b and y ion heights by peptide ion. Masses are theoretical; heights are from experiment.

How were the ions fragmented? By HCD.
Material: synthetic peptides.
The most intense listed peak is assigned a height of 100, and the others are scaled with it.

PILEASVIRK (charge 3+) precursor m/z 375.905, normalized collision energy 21
147.113 <3> [y_1]
208.653 <4> [y_3(2+)]
211.144 <17> [b_2]
258.187 <9> [y_4(2+)]
301.703 <11> [y_5(2+)]
303.214 <6> [y_2]
324.228 <6> [b_3]
337.221 <14> [y_6(2+)]
401.743 <10> [y_7(2+)]
416.298 <46> [y_3]
453.271 <14> [b_4]
458.285 <100> [y_8(2+)]
490.300 <4> [b_9(2+)]
514.827 <46> [y_9(2+)]
524.308 <14> [b_5]
602.398 <17> [y_5]
611.340 <16> [b_6]
673.436 <21> [y_6]
802.478 <13> [y_7]
915.562 <2> [y_8]

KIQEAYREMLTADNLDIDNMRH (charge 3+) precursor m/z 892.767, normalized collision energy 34
156.077 <100> [y_1]
242.186 <20> [b_2]
279.134 <4> [y_4(2+)]
312.178 <9> [y_2]
370.245 <9> [b_3]
393.190 <4> [y_6(2+)]
443.218 <9> [y_3]
450.703 <7> [y_7(2+)]
499.287 <4> [b_4]
509.769 <15> [b_8(2+)]
557.261 <80> [y_4]
564.267 <6> [y_9(2+)]
575.290 <26> [b_9(2+)]
631.832 <19> [b_10(2+)]
672.288 <54> [y_5]
682.356 <11> [b_11(2+)]
717.874 <6> [b_12(2+)]
764.365 <9> [y_13(2+)]
775.388 <31> [b_13(2+)]
785.372 <76> [y_6]
832.409 <19> [b_14(2+)]
900.399 <85> [y_7]
972.457 <9> [y_16(2+)]
1013.483 <22> [y_8]
1053.988 <6> [y_17(2+)]
1089.507 <17> [y_18(2+)]
1127.526 <30> [y_9]
1154.028 <17> [y_19(2+)]
1218.057 <39> [y_20(2+)]
1242.553 <19> [y_10]
1262.656 <6> [b_10]
1274.600 <20> [y_21(2+)]
1313.590 <11> [y_11]
1414.638 <6> [y_12]

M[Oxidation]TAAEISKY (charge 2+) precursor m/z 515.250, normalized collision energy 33
182.081 <72> [y_1]
249.090 <100> [b_2]
310.176 <66> [y_2]
320.127 <25> [b_3]
320.171 <1> [y_5(2+)]
355.690 <2> [y_6(2+)]
391.165 <13> [b_4]
391.208 <1> [y_7(2+)]
397.208 <82> [y_3]
424.713 <9> [b_8(2+)]
510.292 <48> [y_4]
520.207 <14> [b_5]
633.291 <3> [b_6]
639.335 <44> [y_5]
710.372 <62> [y_6]
720.323 <5> [b_7]
781.409 <60> [y_7]
848.418 <8> [b_8]
882.457 <15> [y_8]

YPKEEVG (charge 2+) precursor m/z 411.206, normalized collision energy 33
175.108 <29> [y_2]
261.123 <13> [b_2]
324.155 <6> [b_5(2+)]
329.674 <36> [y_6(2+)]
389.218 <16> [b_3]
433.193 <4> [y_4]
518.261 <26> [b_4]
561.288 <37> [y_5]
647.304 <100> [b_5]
658.341 <84> [y_6]
746.372 <7> [b_6]

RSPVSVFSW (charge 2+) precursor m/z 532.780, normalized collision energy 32
205.097 <98> [y_1]
292.129 <92> [y_2]
430.735 <5> [b_8(2+)]
439.198 <5> [y_3]
440.262 <13> [b_4]
527.294 <25> [b_5]
626.362 <100> [b_6]
773.430 <100> [b_7]
860.462 <72> [b_8]

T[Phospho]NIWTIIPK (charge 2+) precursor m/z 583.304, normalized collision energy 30
147.113 <14> [y_1]
244.166 <100> [y_2]
357.250 <19> [y_3]
571.381 <30> [y_5]
757.461 <81> [y_6]
870.545 <21> [y_7]
984.588 <15> [y_8]

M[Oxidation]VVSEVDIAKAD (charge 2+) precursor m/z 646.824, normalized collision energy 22
134.045 <1> [y_1]
205.082 <13> [y_2]
247.111 <66> [b_2]
333.177 <30> [y_3]
346.180 <77> [b_3]
404.214 <30> [y_4]
433.212 <9> [b_4]
517.298 <11> [y_5]
523.772 <3> [y_10(2+)]
544.786 <19> [b_10(2+)]
562.254 <12> [b_5]
580.305 <64> [b_11(2+)]
632.325 <28> [y_6]
661.323 <17> [b_6]
731.393 <24> [y_7]
776.349 <11> [b_7]
860.436 <17> [y_8]
889.434 <18> [b_8]
947.468 <100> [y_9]
960.471 <31> [b_9]
1046.536 <88> [y_10]
1088.566 <8> [b_10]
1145.605 <3> [y_11]
1159.603 <1> [b_11]

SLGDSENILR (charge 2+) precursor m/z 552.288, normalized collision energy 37
175.119 <14> [y_1]
201.123 <17> [b_2]
258.145 <2> [b_3]
288.203 <6> [y_2]
401.287 <4> [y_3]
515.330 <15> [y_4]
644.373 <7> [y_5]
731.405 <43> [y_6]
846.432 <12> [y_7]
903.453 <100> [y_8]

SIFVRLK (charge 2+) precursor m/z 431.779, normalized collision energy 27
147.113 <2> [y_1]
201.123 <20> [b_2]
331.721 <22> [y_5(2+)]
348.192 <2> [b_3]
388.263 <5> [y_6(2+)]
416.298 <5> [y_3]
515.366 <15> [y_4]
603.361 <2> [b_5]
662.435 <100> [y_5]
716.445 <2> [b_6]

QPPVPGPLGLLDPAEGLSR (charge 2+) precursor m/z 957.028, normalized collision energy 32
175.119 <2> [y_1]
226.119 <1> [b_2]
262.151 <2> [y_2]
422.240 <8> [b_4]
432.257 <8> [y_4]
561.299 <2> [y_5]
669.375 <8> [y_13(2+)]
697.886 <3> [y_14(2+)]
729.389 <100> [y_7]
746.412 <52> [y_15(2+)]
795.946 <1> [y_16(2+)]
844.416 <12> [y_8]
892.999 <13> [y_18(2+)]
957.500 <15> [y_9]
1070.584 <6> [y_10]
1127.605 <20> [y_11]
1240.690 <3> [y_12]
1337.742 <8> [y_13]
1394.764 <6> [y_14]
1491.817 <52> [y_15]
1590.885 <2> [y_16]
1687.938 <17> [y_17]

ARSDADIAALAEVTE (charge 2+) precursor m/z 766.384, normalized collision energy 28
148.060 <19> [y_1]
249.108 <93> [y_2]
315.178 <1> [b_3]
348.177 <14> [y_3]
400.698 <14> [b_8(2+)]
430.204 <4> [b_4]
436.217 <67> [b_9(2+)]
477.219 <7> [y_4]
492.759 <100> [b_10(2+)]
528.278 <92> [b_11(2+)]
548.256 <6> [y_5]
592.799 <37> [b_12(2+)]
616.269 <16> [b_6]
642.333 <4> [b_13(2+)]
661.340 <5> [y_6]
692.857 <35> [b_14(2+)]
729.353 <17> [b_7]
732.377 <2> [y_7]
800.390 <27> [b_8]
871.427 <88> [b_9]
984.511 <58> [b_10]
1055.548 <40> [b_11]
1184.591 <87> [b_12]
1283.659 <49> [b_13]